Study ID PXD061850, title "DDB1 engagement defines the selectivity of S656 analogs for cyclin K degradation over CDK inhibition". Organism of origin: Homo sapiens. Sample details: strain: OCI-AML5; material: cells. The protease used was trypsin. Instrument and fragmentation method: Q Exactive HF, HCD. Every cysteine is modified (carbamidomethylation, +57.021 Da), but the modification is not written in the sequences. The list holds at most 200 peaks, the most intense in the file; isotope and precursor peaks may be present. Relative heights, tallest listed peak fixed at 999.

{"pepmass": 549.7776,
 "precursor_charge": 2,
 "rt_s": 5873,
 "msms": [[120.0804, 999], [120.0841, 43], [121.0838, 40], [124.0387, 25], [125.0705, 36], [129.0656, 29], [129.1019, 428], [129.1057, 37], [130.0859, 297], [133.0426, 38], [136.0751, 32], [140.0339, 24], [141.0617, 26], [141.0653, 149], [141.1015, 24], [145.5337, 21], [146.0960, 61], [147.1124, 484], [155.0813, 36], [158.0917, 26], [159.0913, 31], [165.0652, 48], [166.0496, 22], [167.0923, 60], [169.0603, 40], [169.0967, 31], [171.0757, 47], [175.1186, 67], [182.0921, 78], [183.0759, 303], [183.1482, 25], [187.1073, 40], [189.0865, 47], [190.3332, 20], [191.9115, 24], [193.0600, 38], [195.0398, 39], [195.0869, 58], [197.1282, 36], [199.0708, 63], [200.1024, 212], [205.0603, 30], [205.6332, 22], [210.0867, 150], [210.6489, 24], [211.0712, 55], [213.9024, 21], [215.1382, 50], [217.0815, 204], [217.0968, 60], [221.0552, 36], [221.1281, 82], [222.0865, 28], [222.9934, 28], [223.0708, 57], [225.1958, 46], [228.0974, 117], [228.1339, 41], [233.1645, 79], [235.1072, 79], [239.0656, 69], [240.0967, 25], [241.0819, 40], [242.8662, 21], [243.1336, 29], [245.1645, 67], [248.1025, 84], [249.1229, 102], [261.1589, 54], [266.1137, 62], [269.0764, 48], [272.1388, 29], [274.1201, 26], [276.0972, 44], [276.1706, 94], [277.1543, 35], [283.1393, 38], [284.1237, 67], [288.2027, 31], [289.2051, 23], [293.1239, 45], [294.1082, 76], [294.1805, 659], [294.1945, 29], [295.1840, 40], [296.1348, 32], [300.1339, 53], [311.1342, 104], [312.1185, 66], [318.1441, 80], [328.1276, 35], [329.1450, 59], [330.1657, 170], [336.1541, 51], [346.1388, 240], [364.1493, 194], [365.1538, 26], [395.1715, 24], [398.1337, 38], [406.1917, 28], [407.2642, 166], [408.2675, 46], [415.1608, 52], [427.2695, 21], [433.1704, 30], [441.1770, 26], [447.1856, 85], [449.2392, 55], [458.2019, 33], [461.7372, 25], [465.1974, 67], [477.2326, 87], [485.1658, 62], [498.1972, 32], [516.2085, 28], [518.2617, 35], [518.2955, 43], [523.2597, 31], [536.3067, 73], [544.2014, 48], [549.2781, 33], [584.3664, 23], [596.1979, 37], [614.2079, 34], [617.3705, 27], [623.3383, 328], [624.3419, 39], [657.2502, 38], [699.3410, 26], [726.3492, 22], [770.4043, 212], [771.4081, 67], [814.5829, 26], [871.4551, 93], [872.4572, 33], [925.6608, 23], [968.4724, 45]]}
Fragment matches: 120.0804 imm. F | 121.0838 imm. F iso1 | 129.1019 y1-H2O | 130.0859 y1-NH3 | 141.0653 b1 | 147.1124 y1 | 171.0757 internal-ST-H2O | 189.0865 internal-ST | 199.0708 internal-SE-H2O | 200.1024 a2 | 210.0867 b2-H2O | 211.0712 b2-NH3 | 215.1382 internal-EI-CO | 217.0815 internal-SE | 217.0968 internal-FS-H2O | 221.1281 internal-TF-CO | 228.0974 b2 | 233.1645 internal-IF-CO | 235.1072 internal-FS | 243.1336 internal-EI | 249.1229 internal-TF | 261.1589 internal-IF | 276.1706 y2-H2O | 277.1543 y2-NH3 | 294.1805 y2 | 295.1840 y2 iso1 | 311.1342 b3-H2O | 312.1185 b3-NH3 | 318.1441 internal-STF-H2O | 329.1450 b3 | 330.1657 internal-SEI | 336.1541 internal-STF | 346.1388 internal-FSE-H2O | 364.1493 internal-FSE | 365.1538 internal-FSE iso1 | 407.2642 y3 | 408.2675 y3 iso1 | 458.2019 b4-H2O | 465.1974 internal-TFSE | 477.2326 internal-FSEI | 518.2955 y4-H2O | 536.3067 y4 | 623.3383 y5 | 624.3419 y5 iso1 | 770.4043 y6 | 771.4081 y6 iso1 | 871.4551 y7 | 872.4572 y7 iso1
First choice: [Delta:H(2)C(2)]-NSTFSEIFK
Match probability: 0.90
Other candidates: none close
Calculated monoisotopic mass: 1097.5393 Da | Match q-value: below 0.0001 | Protein match: Transketolase (TKT, P29401) | Observed mass: 1097.541 Da | Order not fixed by the main ion series: none